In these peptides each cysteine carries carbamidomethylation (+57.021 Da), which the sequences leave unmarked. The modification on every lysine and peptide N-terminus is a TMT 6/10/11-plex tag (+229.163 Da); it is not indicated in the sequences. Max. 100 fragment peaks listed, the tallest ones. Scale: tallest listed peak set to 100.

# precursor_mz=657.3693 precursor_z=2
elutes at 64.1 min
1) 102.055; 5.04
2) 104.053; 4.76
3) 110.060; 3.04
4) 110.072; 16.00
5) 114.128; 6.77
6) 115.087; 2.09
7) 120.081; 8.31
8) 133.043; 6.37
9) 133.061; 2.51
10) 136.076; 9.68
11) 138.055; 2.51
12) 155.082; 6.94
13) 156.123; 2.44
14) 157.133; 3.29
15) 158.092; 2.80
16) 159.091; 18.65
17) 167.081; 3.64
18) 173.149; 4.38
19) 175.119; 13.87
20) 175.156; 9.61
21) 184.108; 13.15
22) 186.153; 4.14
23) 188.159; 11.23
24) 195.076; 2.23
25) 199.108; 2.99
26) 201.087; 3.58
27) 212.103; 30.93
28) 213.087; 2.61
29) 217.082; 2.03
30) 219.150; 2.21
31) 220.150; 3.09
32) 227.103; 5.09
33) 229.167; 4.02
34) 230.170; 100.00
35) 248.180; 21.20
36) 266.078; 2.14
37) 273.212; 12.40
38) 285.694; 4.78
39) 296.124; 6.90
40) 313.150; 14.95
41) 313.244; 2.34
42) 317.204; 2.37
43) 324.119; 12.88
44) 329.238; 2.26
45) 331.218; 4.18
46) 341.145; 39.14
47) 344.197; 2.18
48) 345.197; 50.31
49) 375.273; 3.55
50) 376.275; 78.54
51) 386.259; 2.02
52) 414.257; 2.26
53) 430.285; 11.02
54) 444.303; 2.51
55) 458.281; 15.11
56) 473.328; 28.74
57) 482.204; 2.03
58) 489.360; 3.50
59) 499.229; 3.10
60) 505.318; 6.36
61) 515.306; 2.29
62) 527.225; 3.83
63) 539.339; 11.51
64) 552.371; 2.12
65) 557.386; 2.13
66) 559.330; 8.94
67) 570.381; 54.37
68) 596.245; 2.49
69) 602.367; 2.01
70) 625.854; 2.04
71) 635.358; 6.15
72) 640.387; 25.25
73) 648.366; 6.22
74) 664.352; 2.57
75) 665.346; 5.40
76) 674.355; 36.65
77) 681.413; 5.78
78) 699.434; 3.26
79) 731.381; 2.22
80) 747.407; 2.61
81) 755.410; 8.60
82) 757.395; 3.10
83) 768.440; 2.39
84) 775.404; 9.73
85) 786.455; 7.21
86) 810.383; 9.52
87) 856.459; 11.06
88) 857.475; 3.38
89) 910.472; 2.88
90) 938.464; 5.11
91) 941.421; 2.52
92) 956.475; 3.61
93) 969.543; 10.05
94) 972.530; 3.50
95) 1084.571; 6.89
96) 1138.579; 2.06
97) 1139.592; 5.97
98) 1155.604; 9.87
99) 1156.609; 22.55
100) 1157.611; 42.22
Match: DITDTYK [99%]
Elemental formula: C53[13C]8H98N10[15N]2O19; Mass error: -3.0 ppm; Intensity explained: 40%; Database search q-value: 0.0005; Organism: Bos taurus; Stretches of unproven order: none
Assignments:
immonium Y: 136.076
tag ion: 230.170
a1+: 317.204
b1+: 345.197
y1+: 376.275
a2+: 430.285
b2+: 458.281
y2+: 539.339
b3+: 559.330
y3+: 640.387
precursor-H2O++: 648.366
b4+: 674.355
a5+: 747.407
y4+: 755.410
b5-H2O+: 757.395
b5+: 775.404
y5+: 856.459
a6+: 910.472
b6+: 938.464
y6+: 969.543

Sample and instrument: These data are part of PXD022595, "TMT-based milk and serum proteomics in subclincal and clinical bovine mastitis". The sample originates from Bos taurus. The protein sample was treated with trypsin for digestion. The instrument was Q Exactive.